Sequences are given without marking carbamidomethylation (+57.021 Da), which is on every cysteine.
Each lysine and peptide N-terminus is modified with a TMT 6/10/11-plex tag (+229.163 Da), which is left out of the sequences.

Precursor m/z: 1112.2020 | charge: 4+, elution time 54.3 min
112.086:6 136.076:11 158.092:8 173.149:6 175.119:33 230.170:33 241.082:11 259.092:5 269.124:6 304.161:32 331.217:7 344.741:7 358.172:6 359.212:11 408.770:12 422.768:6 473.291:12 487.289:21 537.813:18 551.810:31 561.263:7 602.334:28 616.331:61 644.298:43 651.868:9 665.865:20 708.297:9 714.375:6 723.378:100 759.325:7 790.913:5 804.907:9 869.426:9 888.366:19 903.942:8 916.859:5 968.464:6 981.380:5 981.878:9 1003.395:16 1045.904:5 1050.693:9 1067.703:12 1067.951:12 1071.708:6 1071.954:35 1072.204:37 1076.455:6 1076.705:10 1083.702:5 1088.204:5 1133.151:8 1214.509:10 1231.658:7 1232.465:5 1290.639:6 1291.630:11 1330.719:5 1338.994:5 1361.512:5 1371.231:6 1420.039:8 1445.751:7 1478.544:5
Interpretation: EKQEEEVDYES(+79.97)EEEEEREGEENDDEDM(+15.99)QEER
Assignment confidence: 0.98
Molecular formula: C168[13C]8H268N43[15N]2O85PS
Calculated monoisotopic mass: 4444.7699 Da
Error: +2.0 ppm
Bonds covered: 13 of 30
Protein match: DNA-directed RNA polymerase I subunit RPA1 (POLR1A, O95602)
Protein positions: 1419-1449
Taxon: Homo sapiens
Neutral mass: 4444.779 Da
Fragment ions:
175.12 y1
304.16 y2
561.26 y4
708.30 y5
359.21 b1
422.77 b3++
487.29 b4++
551.81 b5++
1231.66 b6
616.33 b6++
1330.72 b7
665.87 b7++
1445.75 b8
723.38 b8++
804.91 b9++
869.43 b10++
158.09 y1-NH3
644.30 y5-CH4SO
759.33 y6-CH4SO
888.37 y7-CH4SO
1003.40 y8-CH4SO
1232.47 y10-CH4SO
1361.51 y11-CH4SO
714.38 b8-H2O++
903.94 b11-H3PO4++
968.46 b12-H3PO4++
331.22 a1
241.08 int. EE-H2O
259.09 int. EE
112.09 imm(R-NH3)
136.08 imm(Y)
230.17 intact tag

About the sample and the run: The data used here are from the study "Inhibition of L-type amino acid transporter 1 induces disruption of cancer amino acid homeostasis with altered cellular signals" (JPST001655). In terms of species, the sample is from Homo sapiens. Recorded for this sample: material: biliary tract cancer cells; strain: KKU-100; time: 15 min; extract: Fe(III)-IMAC phosphopeptide enrichment. Enzymatic digestion was performed using trypsin. Data acquired on Q Exactive.